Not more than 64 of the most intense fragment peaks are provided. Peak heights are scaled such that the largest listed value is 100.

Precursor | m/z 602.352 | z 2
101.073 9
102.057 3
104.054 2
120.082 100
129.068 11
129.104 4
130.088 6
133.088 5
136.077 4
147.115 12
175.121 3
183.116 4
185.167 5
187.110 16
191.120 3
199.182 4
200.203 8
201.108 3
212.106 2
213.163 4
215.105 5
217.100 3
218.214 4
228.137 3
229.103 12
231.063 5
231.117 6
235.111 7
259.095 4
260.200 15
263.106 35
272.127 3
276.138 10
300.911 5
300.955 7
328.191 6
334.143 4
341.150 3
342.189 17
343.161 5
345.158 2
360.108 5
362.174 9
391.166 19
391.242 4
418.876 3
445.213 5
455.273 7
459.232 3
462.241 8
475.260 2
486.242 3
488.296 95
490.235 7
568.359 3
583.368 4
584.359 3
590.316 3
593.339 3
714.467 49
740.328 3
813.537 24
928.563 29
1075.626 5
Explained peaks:
ion	m/z
y(1) +K	147.12
y(2) +I	260.20
y(3) +M	391.24
y(4) +P	488.30
y(6) +LL	714.47
y(7) +V	813.54
y(8) +D	928.56
y(9) +F	1075.63
b(2) +GA	129.07
b(3) +F	276.14
b(4) +D	391.17
b(5) +V	490.24
y(1)-H2O	129.10
y(1)-NH3	130.09
y(5)-NH3	584.36
a(2)	101.07
a(5)	462.24
VL-CO internal	185.17
DV-CO internal	187.11
PM-CO internal	201.11
VL internal	213.16
DV internal	215.11
PM internal	229.10
FD-CO internal	235.11
FD internal	263.11
DVL internal	328.19
AFD internal	334.14
LPM internal	342.19
FDV internal	362.17
LLPM internal	455.27
FDVL internal	475.26
immonium M	104.05
immonium F	120.08
Assignment: GAFDVLLPMIK (prob. 99%)
Molecular formula: C57H94N12O14S; Calculated monoisotopic mass: 1202.6733 Da; Explained intensity: 82%; Backbone bonds with an ion: 8 of 10; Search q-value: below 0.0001; Observed mass: 1202.689 Da; Order not shown by the fragments: G1-A2

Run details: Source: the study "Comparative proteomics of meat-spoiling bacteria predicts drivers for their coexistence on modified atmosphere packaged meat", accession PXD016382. The sample: material: bacterial cells; medium: meat simulation medium; time: exponential growth phase. Proteolysis: trypsin. Spectra from Q Exactive HF-X, fragmentation method HCD.